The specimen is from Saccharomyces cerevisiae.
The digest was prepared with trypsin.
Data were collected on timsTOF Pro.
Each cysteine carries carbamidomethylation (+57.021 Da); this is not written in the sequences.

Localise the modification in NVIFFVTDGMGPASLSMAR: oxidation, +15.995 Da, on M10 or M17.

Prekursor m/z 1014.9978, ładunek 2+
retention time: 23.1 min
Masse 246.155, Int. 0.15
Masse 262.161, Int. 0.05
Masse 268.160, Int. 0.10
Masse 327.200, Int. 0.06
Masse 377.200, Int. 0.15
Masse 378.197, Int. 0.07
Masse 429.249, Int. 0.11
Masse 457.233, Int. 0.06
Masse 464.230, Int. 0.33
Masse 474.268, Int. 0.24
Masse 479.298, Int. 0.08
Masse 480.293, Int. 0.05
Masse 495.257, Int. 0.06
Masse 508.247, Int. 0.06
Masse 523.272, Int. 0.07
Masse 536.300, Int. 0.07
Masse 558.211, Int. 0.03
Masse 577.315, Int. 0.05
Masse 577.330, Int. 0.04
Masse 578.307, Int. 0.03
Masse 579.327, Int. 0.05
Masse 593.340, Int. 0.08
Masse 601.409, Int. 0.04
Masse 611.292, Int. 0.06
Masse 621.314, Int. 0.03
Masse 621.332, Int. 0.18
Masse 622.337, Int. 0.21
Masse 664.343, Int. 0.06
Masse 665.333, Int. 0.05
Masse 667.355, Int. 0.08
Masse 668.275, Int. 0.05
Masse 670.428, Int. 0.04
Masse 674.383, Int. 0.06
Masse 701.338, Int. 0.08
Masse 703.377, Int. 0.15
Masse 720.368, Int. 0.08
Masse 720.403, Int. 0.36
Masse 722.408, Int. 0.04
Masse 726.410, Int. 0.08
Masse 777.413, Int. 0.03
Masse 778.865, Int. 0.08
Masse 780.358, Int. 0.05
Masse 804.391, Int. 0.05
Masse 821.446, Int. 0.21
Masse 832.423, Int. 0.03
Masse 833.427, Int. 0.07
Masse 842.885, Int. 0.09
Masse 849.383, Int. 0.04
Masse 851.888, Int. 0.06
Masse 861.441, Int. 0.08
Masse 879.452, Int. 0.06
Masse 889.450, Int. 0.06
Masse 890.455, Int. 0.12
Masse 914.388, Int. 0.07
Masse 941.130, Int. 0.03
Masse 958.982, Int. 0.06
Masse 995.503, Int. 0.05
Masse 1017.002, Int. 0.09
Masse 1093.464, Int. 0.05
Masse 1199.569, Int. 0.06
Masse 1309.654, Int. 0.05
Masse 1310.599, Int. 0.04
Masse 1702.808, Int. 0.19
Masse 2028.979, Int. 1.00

Modified at M10: NVIFFVTDGM[Oxidation]GPASLSMAR. M10, not M17, is consistent with y(3) at 377.200, y(4) at 464.230 and y(6) at 664.343.

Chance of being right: 99%
Explained peaks: y(2) at 246.155; b(3) at 327.200; y(3) at 377.200; b(4)-NH3 at 457.233; y(4) at 464.230; b(4) at 474.268; internal-FFVT at 495.257; y(5) at 577.315; a(5) at 593.340; b(5) at 621.332; y(6) at 664.343; b(6)-NH3 at 703.377; b(6) at 720.403; b(7) at 821.446; y(8) at 832.423; y(16)-H2O++ at 842.885; y(16)++ at 851.888; y(9) at 889.450; y(16) at 1702.808; parent at 2028.979